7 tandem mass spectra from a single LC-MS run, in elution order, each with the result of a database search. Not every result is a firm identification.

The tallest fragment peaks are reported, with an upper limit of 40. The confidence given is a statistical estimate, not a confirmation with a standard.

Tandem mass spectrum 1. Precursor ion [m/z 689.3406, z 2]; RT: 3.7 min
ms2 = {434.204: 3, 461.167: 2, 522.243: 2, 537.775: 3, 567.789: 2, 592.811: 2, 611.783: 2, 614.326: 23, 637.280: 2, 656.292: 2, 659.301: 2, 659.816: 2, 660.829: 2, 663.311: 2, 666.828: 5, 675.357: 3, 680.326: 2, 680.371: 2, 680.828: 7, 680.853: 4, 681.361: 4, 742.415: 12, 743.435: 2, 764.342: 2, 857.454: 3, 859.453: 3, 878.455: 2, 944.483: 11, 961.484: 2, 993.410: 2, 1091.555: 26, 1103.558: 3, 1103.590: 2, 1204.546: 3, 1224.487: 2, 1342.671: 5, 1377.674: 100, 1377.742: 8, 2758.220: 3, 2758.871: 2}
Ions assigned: 1377.674 [parent]; 1091.555 [y9]; 614.326 [y5]; 742.415 [y6]; 944.483 [y8]; 680.828 [parent-NH3++]; 434.204 [b3]; 537.775 [y9-NH3++]; 857.454 [y7]; 680.326 [parent-H2O++]
Interpretation: (cam)-TQFSDKPVQDR
Conf.: favoured, 65%
Lower-ranked matches: other - outside chance, 35%

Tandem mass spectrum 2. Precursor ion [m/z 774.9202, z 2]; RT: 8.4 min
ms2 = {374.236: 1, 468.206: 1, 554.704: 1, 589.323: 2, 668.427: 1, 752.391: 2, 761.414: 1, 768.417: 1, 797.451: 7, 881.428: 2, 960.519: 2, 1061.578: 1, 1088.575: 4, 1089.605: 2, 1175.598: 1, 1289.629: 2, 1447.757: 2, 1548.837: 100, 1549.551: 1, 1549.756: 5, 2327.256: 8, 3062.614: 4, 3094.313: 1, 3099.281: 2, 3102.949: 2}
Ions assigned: 1548.837 [parent]; 797.451 [b6]; 1088.575 [b8]; 960.519 [b7]; 1289.629 [b10]; 752.391 [y6]; 589.323 [y5]; 1089.605 [y9-H2O]; 881.428 [y7]; 374.236 [y3]; 1175.598 [b9]
Interpretation: (cam)-RVELIEYQSNIK
Conf.: uncertain, 60%
Lower-ranked matches: RVE(cam)LIEYQSNIK - outside chance, 5%; other - outside chance, 35%

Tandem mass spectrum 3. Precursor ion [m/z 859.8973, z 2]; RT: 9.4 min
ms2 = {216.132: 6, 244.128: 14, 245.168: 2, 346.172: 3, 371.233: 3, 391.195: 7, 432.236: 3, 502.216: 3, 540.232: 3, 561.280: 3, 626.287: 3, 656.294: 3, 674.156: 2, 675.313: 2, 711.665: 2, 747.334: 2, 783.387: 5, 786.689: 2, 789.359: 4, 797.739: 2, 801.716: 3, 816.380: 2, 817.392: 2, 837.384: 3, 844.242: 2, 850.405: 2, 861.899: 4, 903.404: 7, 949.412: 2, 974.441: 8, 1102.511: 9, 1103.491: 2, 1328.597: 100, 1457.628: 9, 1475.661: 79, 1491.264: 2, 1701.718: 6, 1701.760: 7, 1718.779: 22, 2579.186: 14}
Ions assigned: 1328.597 [y11]; 1475.661 [y12]; 1718.779 [parent]; 244.128 [b2]; 1457.628 [y12-H2O]; 1102.511 [y9]; 974.441 [y8]; 903.404 [y7]; 391.195 [b3]; 216.132 [a2]; 789.359 [y6]; 656.294 [y11-NH3++]; 432.236 [y3]; 561.280 [y4]; 675.313 [y5]; 816.380 [b7]
Interpretation: (cam)-SVFPEQANNNEWAR
Conf.: favoured, 70%
Lower-ranked matches: other - outside chance, 30%

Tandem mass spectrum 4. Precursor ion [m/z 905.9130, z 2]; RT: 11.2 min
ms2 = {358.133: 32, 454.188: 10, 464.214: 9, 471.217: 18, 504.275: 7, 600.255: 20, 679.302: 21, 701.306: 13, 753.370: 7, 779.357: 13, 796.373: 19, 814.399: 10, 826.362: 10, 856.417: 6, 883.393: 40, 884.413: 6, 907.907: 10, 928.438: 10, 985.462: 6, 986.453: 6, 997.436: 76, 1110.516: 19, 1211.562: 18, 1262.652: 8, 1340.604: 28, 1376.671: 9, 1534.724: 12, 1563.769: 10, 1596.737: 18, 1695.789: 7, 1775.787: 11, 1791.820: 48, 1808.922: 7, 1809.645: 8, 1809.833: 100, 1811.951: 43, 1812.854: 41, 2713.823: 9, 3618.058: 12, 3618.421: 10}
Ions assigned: 997.436 [y8]; 883.393 [y7]; 358.133 [b3]; 1340.604 [y11]; 679.302 [y5]; 600.255 [b5]; 796.373 [b7-H2O]; 1110.516 [y9]; 471.217 [b4]; 1211.562 [y10]; 701.306 [b6]; 454.188 [b4-NH3]; 826.362 [y6]; 928.438 [b8]; 464.214 [y3]; 1695.789 [y14]
Interpretation: DNQIETLNGFSQEM(cam)K
Conf.: uncertain, 45%
Lower-ranked matches: DNQIETLNGFSQE(cam)MK - outside chance, 25%; other - outside chance, 30%

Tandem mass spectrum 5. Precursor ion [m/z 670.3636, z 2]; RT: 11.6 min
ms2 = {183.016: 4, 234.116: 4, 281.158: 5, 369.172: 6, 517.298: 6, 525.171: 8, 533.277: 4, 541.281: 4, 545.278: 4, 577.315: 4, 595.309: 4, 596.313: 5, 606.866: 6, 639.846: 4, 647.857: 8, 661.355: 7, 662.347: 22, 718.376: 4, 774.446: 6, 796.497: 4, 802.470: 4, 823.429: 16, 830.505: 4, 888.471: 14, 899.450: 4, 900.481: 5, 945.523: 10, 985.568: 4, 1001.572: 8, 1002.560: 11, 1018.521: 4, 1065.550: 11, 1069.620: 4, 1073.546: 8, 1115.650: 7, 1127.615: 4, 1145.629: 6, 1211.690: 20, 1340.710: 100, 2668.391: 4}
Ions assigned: 823.429 [b7]; 1065.550 [b9]; 945.523 [y8]; 661.355 [parent-H2O++]; 517.298 [y4]; 1145.629 [y10]; 1127.615 [y10-H2O]; 577.315 [b5-H2O]; 533.277 [b9++]; 595.309 [b5]
Interpretation: (cam)-HSLSLLDLEQK
Conf.: uncertain, 55%
Lower-ranked matches: H(cam)SLSLLDLEQK - outside chance, 20%; other - outside chance, 25%

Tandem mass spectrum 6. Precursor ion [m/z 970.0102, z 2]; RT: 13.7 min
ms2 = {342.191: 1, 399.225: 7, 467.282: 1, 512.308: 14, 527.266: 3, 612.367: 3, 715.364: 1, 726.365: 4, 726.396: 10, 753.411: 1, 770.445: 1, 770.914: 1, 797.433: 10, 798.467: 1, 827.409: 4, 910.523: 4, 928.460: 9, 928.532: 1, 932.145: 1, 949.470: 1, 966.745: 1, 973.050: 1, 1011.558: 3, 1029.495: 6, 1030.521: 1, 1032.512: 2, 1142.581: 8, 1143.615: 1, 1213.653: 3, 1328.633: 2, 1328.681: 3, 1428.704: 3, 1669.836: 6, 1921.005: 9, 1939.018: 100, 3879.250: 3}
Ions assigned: 1939.018 [parent]; 512.308 [b4]; 726.396 [b6]; 797.433 [b7]; 928.460 [y8]; 1142.581 [y10]; 399.225 [b3]; 1669.836 [y15]; 1029.495 [y9]; 827.409 [y7]; 910.523 [b8]; 726.365 [y6]; 527.266 [y4]; 1213.653 [b11]; 1011.558 [b9]; 1328.633 [y12]; 770.914 [y14++]
Interpretation: (cam)-IVEIVDAITTTAQSHQR
Conf.: favoured, 75%
Lower-ranked matches: other - outside chance, 25%

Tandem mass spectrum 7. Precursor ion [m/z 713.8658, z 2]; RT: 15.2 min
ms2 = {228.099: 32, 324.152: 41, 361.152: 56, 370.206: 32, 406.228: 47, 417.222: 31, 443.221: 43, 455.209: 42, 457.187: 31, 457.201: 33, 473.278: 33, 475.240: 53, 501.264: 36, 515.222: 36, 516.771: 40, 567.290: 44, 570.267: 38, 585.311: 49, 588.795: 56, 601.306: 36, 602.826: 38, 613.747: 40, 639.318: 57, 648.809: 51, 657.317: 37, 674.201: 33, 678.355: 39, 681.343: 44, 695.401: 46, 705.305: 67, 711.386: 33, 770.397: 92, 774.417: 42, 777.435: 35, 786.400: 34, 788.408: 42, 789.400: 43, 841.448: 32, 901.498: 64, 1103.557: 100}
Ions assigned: 1103.557 [b11]; 770.397 [b8-H2O]; 901.498 [b9]; 639.318 [y6]; 361.152 [internal MATG]; 788.408 [b8]; 324.152 [y3]; 501.264 [b5]
Interpretation: LSTAQSTVLMATGF
Conf.: favoured, 75%
Lower-ranked matches: other - outside chance, 25%

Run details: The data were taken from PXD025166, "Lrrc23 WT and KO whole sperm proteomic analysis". The analysed material came from Mus musculus. Recorded for this sample: material: sperm; genotype: wild type; extract: urea lysate, trypsin digest. The proteins had been digested by trypsin. Instrument | timsTOF Pro.